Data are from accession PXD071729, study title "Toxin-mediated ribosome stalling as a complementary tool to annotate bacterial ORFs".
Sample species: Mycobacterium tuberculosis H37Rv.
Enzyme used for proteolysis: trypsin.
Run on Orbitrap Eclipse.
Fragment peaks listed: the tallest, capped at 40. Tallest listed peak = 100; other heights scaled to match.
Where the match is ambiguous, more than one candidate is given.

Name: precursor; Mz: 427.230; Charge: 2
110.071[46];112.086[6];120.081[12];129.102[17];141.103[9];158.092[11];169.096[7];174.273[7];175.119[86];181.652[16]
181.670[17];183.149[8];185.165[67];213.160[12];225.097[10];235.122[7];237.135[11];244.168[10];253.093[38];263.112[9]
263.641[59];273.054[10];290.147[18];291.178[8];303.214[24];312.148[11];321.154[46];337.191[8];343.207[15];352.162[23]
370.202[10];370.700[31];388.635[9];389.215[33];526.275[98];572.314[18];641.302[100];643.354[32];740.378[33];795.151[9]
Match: LVDHVDR
ID confidence: 99%
Modifications: none
Explained intensity: 67%
Backbone bonds with an ion: 5 of 6
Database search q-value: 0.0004
Source protein: Glutamate--cysteine ligase EgtA (egtA, P9WPK7)
Residues: 397-403
Observed mass: 852.445 Da
Residues whose order the peaks leave open: L1-V2
Fragment ions: 175.12 y1; 290.15 y2; 389.22 y3; 526.28 y4; 263.64 y4^2+; 641.30 y5; 321.15 y5^2+; 213.16 b2; 158.09 y1-NH3; 312.15 y5-H2O^2+; 185.17 a2; 225.10 int DH-CO; 237.14 int HV; 253.09 int DH; 352.16 int VDH; 110.07 imm. H; 112.09 imm. R-NH3